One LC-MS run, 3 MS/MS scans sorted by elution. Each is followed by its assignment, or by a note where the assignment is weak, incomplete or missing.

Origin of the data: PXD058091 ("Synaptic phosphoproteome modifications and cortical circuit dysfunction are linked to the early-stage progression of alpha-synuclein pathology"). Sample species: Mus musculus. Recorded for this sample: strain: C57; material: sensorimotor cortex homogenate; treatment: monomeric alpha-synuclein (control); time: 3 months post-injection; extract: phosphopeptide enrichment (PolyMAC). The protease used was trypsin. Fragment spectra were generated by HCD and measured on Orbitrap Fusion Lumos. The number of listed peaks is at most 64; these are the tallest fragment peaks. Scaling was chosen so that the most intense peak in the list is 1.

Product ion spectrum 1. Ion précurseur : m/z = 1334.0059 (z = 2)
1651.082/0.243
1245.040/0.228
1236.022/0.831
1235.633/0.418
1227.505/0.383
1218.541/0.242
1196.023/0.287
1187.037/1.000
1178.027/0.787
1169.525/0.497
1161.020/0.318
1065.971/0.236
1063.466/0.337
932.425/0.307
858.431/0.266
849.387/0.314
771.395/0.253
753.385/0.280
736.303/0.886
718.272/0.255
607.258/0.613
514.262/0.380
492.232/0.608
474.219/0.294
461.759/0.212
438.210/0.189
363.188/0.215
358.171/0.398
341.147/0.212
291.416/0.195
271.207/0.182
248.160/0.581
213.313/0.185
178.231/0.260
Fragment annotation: 248.160: y2 | 341.147: b3-17 | 358.171: b3 | 363.188: y3 | 474.219: y4-18 | 492.232: y4 | 514.262: b5 | 607.258: y5 | 736.303: y6 | 753.385: b7-18 | 771.395: b7 | 849.387: y7 | 858.431: b8 | 932.425: y8-98
Plausible peptides:
#1 KNDGVKESS[Phospho]ES[Phospho]TNTT[Phospho]IEDEDTK (0.15)
#2 KNDGVKESSES[Phospho]T[Phospho]NTT[Phospho]IEDEDTK (0.15)
#3 KNDGVKESS[Phospho]EST[Phospho]NTT[Phospho]IEDEDTK (0.10)
#4 KNDGVKESS[Phospho]ES[Phospho]TNT[Phospho]TIEDEDTK (0.10)
Measured neutral mass: 2665.997 Da

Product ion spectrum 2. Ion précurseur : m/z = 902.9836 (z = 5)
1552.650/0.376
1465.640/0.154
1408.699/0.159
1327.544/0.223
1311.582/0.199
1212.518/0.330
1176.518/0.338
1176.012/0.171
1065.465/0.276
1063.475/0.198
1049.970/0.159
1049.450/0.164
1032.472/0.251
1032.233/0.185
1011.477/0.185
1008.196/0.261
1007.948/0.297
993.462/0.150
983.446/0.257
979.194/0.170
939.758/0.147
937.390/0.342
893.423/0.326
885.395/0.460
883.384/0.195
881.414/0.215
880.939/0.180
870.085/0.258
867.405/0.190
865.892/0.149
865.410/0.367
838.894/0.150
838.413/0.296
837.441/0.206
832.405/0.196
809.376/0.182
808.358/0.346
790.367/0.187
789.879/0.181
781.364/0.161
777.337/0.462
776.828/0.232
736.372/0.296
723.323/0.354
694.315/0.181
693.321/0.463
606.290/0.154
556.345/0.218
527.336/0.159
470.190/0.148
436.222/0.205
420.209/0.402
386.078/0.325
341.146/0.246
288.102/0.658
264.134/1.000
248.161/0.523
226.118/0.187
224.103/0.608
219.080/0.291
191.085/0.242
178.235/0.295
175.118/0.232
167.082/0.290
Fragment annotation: 191.085: a2 | 219.080: b2 | 248.161: y2 | 288.102: b3-98 | 341.146: PQD internal | 386.078: b3 | 420.209: y4 | 436.222: PPPSG internal | 470.190: EPQD internal | 606.290: y5 | 693.321: y6 | 776.828: y13^2 | 777.337: y13^2 13C | 937.390: y8 | 1176.012: y20^2 | 1176.518: y20^2 13C | 1212.518: y10 | 1327.544: y11 | 1552.650: y13
Plausible peptides:
#1 M[Oxidation]AS[Phospho]PPPSGPPSAAHTPFHQS[Phospho]PVEEKSEPQDFQEDSWGDTK with an M+2 precursor (0.50)
#2 M[Oxidation]AS[Phospho]PPPSGPPSAAHT[Phospho]PFHQSPVEEKSEPQDFQEDSWGDTK with an M+2 precursor (0.25)
#3 M[Oxidation]AS[Phospho]PPPSGPPS[Phospho]AAHTPFHQSPVEEKSEPQDFQEDSWGDTK with an M+2 precursor (0.10)
Species: Mus musculus
Measured neutral mass: 4509.882 Da (M+2 peak)

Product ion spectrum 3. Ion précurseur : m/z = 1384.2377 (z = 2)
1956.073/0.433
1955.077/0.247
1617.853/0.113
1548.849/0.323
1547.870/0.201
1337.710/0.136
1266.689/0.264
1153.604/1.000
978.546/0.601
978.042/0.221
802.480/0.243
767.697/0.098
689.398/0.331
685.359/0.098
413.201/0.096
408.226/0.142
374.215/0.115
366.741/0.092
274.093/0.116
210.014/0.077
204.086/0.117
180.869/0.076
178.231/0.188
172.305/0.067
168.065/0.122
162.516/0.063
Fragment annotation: 374.215: y4 | 413.201: b4-18 | 978.042: y23-98^2 | 978.546: y23-98^2 13C | 1153.604: y14 | 1266.689: y15 | 1337.710: y16 | 1547.870: y18 | 1955.077: y23-98 | 1956.073: y23-98 13C
Plausible peptides:
#1 ETSLLAVPGALS[Phospho]PLAIPNAAAAAAAAAAGR with an M+1 precursor (0.60)
Measured neutral mass: 2766.461 Da (M+1 peak)